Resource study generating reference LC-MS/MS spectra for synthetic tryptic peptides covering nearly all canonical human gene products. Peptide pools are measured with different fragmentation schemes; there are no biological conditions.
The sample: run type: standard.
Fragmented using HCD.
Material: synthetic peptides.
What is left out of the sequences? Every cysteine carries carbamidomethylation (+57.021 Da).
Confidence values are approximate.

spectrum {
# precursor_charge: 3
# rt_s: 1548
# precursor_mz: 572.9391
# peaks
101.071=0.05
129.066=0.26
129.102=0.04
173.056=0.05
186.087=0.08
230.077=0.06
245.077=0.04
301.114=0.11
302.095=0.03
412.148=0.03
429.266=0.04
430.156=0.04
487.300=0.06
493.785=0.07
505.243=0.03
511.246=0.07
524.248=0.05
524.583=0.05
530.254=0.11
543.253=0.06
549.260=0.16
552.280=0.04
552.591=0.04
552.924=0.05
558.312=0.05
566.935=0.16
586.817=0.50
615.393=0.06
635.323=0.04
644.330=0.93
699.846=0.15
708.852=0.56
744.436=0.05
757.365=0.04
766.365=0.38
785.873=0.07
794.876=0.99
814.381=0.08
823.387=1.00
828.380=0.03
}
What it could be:
#1 AGGDEDGEELEKAQLR, 0.99
Formula: C69H113N21O30
Precursor error: -0.4 ppm
Bonds covered: 12 of 15
Neutral mass: 1715.795 Da
Order not fixed by the main ion series: A13-R16
Fragment assignments: y15^2 = 823.387, y14^2 = 794.876, y11^2 = 644.330, y12^2 = 708.852, y10^2 = 586.817, y13^2 = 766.365, b2 = 129.066, y15^3 = 549.260, prec-18^3 = 566.935, y12-18^2 = 699.846, y14^3 = 530.254, b4 = 301.114, b3 = 186.087, y15-18^2 = 814.381, y14-18^2 = 785.873, y13^3 = 511.246, y8^2 = 493.785, y4 = 487.300, y5 = 615.393, int GGD = 230.077, int GD = 173.056, y6 = 744.436, y9^2 = 558.312, a2 = 101.071, b5 = 430.156, y7^2 = 429.266, y11-18^2 = 635.323, int DE = 245.077, y13-18^2 = 757.365, b5-18 = 412.148